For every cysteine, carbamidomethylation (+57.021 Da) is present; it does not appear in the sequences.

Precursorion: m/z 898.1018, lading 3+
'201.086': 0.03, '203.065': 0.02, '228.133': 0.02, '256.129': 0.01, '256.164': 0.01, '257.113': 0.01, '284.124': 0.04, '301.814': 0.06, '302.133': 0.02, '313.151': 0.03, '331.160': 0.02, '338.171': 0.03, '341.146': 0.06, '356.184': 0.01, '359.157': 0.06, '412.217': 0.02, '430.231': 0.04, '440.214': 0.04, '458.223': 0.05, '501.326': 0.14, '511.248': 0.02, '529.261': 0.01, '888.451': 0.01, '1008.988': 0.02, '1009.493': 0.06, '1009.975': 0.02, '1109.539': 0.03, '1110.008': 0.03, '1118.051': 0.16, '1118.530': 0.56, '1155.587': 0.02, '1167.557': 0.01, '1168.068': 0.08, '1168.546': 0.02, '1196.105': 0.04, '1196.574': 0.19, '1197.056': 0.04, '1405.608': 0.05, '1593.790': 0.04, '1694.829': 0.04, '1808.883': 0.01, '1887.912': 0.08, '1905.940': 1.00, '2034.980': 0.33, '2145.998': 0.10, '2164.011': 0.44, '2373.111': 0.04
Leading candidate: N[Deamidated]SVGVAEEPNTGGIYSVENSADGIRR (probable)
PTMs: deamidation on N1 | Elemental formula: C111H178N34O44 | Mass error: +3.7 ppm | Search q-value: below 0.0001 | Source protein: Pyrroloquinoline quinone-dependent pyranose dehydrogenase beta-propeller domain-containing protein (SMACR_00649, A0A8S8ZSQ1) | Residues: 228-253 | Species: Sordaria macrospora | Measured neutral mass: 2691.284 Da | Order not fixed by the main ion series: N1-S2, G12-E18, N19-D22, G23-R26
Peak labels: 501.326 y4, 888.451 y8, 1593.790 y15, 1694.829 y16, 1808.883 y17, 1905.940 y18, 2034.980 y19, 2164.011 y20, 1118.051 y21++, 1167.557 y22++, 203.065 b2, 302.133 b3, 359.157 b4, 458.223 b5, 529.261 b6, 1887.912 y18-H2O, 1008.988 y19-H2O++, 1009.493 y19-NH3++, 2145.998 y20-H2O, 1109.539 y21-NH3++, 2373.111 y23-H2O, 284.124 b3-H2O, 341.146 b4-H2O, 440.214 b5-H2O, 511.248 b6-H2O, 331.160 a4, 430.231 a5, 201.086 int(AE), 228.133 int(GVA), 256.164 int(VGV), 313.151 int(PNT)

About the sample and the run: The sample is from Sordaria macrospora. Sample details: strain: R19027 (wild type); genotype: wild type; genome: PRJNA391581; material: mycelium; time: 7 days; medium: BMM liquid medium; method: trypsin digestion, pH 8. Proteins were cut into peptides with trypsin.